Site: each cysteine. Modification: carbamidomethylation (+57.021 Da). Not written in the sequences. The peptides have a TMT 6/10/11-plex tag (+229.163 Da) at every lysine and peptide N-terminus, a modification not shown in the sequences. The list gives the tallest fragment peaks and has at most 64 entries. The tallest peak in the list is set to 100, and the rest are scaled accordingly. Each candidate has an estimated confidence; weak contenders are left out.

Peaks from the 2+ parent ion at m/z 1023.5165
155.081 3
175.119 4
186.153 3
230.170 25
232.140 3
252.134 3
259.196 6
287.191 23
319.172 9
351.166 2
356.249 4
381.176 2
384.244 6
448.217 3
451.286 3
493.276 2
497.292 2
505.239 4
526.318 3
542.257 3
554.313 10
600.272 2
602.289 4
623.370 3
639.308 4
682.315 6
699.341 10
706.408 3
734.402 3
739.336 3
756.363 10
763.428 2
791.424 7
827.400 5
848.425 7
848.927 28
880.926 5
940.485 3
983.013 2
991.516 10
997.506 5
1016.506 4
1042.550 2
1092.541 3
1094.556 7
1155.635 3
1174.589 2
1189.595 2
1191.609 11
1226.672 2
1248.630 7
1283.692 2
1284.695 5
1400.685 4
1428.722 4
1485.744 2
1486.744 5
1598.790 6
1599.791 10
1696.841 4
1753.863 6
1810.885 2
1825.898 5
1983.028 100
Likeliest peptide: GPP[Oxidation]GPM[Oxidation]GPPGLAGPPGESGR
ID confidence: uncertain, 60%
Lower-ranked matches: GPP[Oxidation]GP[Oxidation]MGPPGLAGPPGESGR, outside chance, 10%
Neutral mass: 2045.018 Da
Ions assigned for the first candidate: y1 (175.119), whole tag (230.170), y2 (232.140), int(GPP) (252.134), a1 (259.196), b1 (287.191), y3 (319.172), a2 (356.249), int(PPGE) (381.176), b2 (384.244), y4 (448.217), int(PPGLAG) (493.276), b3 (497.292), y5 (505.239), a4 (526.318), b4 (554.313), y6 (602.289), y7-NH3 (682.315), y7 (699.341), b6-CH4SO (734.402), y8-NH3 (739.336), y8 (756.363), b7-CH4SO (791.424), y9 (827.400), y10 (940.485), p-CH4SO 2+ (991.516), y11 (997.506), b10-CH4SO (1042.550), y12 (1094.556), b11-CH4SO (1155.635), y13-NH3 (1174.589), y13 (1191.609), b12-CH4SO (1226.672), y14 (1248.630), b13-CH4SO (1283.692), y16-CH4SO (1428.722), y17-CH4SO (1485.744), y18-CH4SO (1598.790), y18-CH4SO 13C (1599.791)

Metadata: The sample was taken from Mus musculus. Sample details: strain: C57BL/6J; genotype: wild type. Digested with trypsin. The mass spectrometer was Orbitrap Fusion Lumos.